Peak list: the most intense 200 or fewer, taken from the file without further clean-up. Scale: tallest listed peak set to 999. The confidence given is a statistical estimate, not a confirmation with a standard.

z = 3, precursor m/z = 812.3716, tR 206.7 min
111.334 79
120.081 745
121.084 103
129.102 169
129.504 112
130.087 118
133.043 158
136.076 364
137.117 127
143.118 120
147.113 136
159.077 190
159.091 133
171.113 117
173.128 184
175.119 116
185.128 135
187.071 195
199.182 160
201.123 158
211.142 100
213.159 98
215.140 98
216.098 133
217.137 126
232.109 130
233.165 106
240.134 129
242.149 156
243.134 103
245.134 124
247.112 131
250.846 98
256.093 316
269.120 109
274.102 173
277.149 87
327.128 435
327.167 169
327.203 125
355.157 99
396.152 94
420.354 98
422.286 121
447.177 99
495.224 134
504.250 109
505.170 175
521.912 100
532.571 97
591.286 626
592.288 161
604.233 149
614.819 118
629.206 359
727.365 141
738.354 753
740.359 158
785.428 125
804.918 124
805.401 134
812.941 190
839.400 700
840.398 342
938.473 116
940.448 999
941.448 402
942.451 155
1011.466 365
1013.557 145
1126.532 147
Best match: DASAC[Carbamidomethyl]VIMFDVTNATTFSNSQR 99%
Theoretical neutral mass: 2434.0893 Da
Precursor error: +1.5 ppm
Share of listed intensity explained: 55%
Order not shown by the fragments: D1-A2, A4-C5, I7-A14, N19-Q21
Annotated peaks:
940.448	y8
738.354	y6
120.081	Imm-F
839.400	y7
591.286	y5
327.128	b4-18
941.448	y8+i
840.398	y7+i
256.093	b3-18
187.071	b2
159.077	a2
173.128	int(VT-28)
505.170	b5
274.102	b3
592.288	y5+i
133.043	Imm-C(cam)
201.123	int(VT)
942.451	y8+2i
604.233	b6
216.098	int(TN)
217.137	int(IM-28)
245.134	int(IM)
175.119	y1
504.250	y4
121.084	Imm-F+i
213.159	int(VI)

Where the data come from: The sample is from Homo sapiens. Recorded for this sample: material: formalin-fixed paraffin-embedded tumor tissue; clinical group: diffuse large B-cell lymphoma; mixed: patient tumor and super-SILAC cell line standard; extract: tryptic peptides, strong anion exchange fractionation. Proteolysis: trypsin. Fragmentation | HCD.